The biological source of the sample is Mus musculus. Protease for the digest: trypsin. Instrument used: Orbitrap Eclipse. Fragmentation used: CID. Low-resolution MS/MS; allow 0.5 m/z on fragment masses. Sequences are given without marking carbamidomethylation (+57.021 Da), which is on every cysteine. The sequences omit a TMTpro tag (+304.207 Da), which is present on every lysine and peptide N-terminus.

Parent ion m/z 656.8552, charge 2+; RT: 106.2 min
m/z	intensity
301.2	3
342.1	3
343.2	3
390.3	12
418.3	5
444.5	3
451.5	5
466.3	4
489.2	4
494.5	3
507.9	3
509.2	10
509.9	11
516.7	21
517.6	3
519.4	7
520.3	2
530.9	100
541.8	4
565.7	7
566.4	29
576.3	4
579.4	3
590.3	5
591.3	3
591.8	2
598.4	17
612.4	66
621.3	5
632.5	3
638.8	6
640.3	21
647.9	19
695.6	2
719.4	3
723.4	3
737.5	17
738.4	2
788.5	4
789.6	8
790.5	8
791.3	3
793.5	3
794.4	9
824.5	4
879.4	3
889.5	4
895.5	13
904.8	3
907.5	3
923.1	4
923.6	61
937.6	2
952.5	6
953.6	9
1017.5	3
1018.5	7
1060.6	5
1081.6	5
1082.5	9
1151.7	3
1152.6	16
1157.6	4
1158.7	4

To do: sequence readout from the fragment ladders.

In neutral form, the 2+ precursor at m/z 656.8552 has a mass of 1311.696 Da.

y ions in order from the C-terminus, measured from water plus a proton (19.018):
y? 576.3: +557.3 = a gap (residues unknown)
y? 723.4: +147.1 = F
y? 824.5: +101.1 = T
y? 895.5: +71.0 = A
From the final y ion to the full peptide (MH+): 417.2 = L/I with the terminal +304.21

b ladder as read from the N-terminus, with a proton (1.007) as the base:
b1 418.3: +417.3 = L/I with the terminal +304.21
b? 737.5: +319.2 = possibly R + Y (order not shown)
b? 923.6: +186.1 = W
b? 1060.6: +137.0 = H
Last b ion to MH+ minus water: 234.1 = possibly A + Y, or F + S, or H + P, or M(+15.99) + S (order not shown)

Putting the steps together: LATFWH<234.1>. This is not a full sequence. I and L are not distinguished.

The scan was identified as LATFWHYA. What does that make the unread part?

234.1 Da is YA, whose residues add up to 234.100.
Whole peptide: calculated 1311.694 Da, measured 1311.696.

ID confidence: secure
Identified fragments:
| m/z | ion |
|---|---|
| 390.3 | y3 or a1 |
| 418.3 | b1 |
| 530.9 | b6(2+) |
| 576.3 | y4 |
| 612.4 | b7(2+) |
| 647.9 | precursor-18(2+) |
| 719.4 | b4-18 |
| 723.4 | y5 |
| 737.5 | b4 |
| 738.4 | b4+i |
| 824.5 | y6 |
| 895.5 | y7 |
| 923.6 | b5 |
| 1060.6 | b6 |